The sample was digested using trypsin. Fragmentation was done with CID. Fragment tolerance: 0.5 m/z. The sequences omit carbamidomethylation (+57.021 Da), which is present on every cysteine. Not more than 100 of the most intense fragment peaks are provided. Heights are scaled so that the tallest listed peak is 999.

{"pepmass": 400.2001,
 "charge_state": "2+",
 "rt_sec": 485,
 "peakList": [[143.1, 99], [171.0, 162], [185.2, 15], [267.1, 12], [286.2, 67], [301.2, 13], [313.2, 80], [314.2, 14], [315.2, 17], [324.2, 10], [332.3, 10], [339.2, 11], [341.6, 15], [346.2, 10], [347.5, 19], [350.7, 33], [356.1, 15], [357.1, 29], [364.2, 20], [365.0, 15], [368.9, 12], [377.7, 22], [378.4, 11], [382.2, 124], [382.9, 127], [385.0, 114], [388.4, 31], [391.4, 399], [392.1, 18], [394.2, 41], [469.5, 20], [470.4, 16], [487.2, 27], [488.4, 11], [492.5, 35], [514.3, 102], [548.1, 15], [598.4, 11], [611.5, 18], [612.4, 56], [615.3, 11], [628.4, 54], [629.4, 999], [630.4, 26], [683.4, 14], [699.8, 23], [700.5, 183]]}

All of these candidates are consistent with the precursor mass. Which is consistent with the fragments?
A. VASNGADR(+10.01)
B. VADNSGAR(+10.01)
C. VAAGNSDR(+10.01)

Best fit: B

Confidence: firm
Peaks accounted for: [(143.1, "a2"), (171.0, "b2"), (286.2, "b3"), (313.2, "y3"), (350.7, "y7^2+"), (382.2, "b4-H2O"), (391.4, "parent-H2O^2+"), (487.2, "b5"), (488.4, "b5 iso1"), (514.3, "y5"), (612.4, "y6-NH3"), (629.4, "y6"), (630.4, "y6 iso1"), (700.5, "y7")]